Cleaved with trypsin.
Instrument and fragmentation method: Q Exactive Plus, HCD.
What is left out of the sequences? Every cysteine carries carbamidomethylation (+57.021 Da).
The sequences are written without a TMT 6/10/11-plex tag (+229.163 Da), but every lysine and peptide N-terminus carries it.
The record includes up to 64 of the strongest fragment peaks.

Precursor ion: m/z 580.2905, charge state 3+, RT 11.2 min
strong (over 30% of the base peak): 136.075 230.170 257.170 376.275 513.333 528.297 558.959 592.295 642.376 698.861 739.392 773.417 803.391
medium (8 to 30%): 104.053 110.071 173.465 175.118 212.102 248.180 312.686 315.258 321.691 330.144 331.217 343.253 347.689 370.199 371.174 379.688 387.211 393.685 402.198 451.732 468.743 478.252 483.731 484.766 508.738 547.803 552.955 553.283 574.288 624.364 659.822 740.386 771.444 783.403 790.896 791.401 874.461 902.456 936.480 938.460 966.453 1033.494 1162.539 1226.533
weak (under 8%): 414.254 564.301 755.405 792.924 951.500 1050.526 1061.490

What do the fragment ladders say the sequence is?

A neutral mass of 1737.850 Da follows from the precursor at m/z 580.2905 with charge 3+.

The y ions, taken from the C-terminus, build up from water plus a proton (19.018):
y1 376.275: +357.257 = K(+229.16)
y2 513.333: +137.058 = H
y3 642.376: +129.043 = E
y4 773.417: +131.041 = M
y5 936.480: +163.063 = Y
y6 1050.526: +114.046 = N
Last y ion to whole peptide (MH+): 688.33 = an unresolved gap

The b series goes from the N-terminus, and its starting value is a proton (1.007):
b1 331.217: +330.210 = T with the terminal +229.16
b2 478.252: +147.035 = M(+15.99)
b3 592.295: +114.043 = N
b5 803.391: +211.096 = a gap that could be N + P
b6 966.453: +163.062 = Y
b8 1226.533: +260.080 = a gap that could be E + M
MH+ less water exceeds the last b ion by 494.31, corresponding to a gap that could be H + K(+229.16)

Given the precursor mass, the b ion at 592.295 and the y ion at 1050.526 break bonds that are 97.04 apart: P

Matched peptide: TM[+15.9949]NPNYMEHK. Calculated mass: 1737.858 Da.

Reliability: very strong, 99%
Peak labels: imm(M) 104.053; imm(H) 110.071; imm(Y) 136.075; internal NP 212.102; intact tag 230.170; y2++ 257.170; y3-H2O++ 312.686; y3++ 321.691; b1 331.217; y1 376.275; y4++ 387.211; b2-CH4SO 414.254; y5++ 468.743; b2 478.252; y2 513.333; b3-CH4SO 528.297; p-CH4SO+++ 558.959; a3 564.301; y7++ 574.288; b3 592.295; y3-H2O 624.364; y3 642.376; b5-CH4SO 739.392; y4-H2O 755.405; y4 773.417; b5 803.391; b6-CH4SO 902.456; y5 936.480; a6 938.460; b6 966.453; y6-NH3 1033.494; y6 1050.526; b8-CH4SO 1162.539; b8 1226.533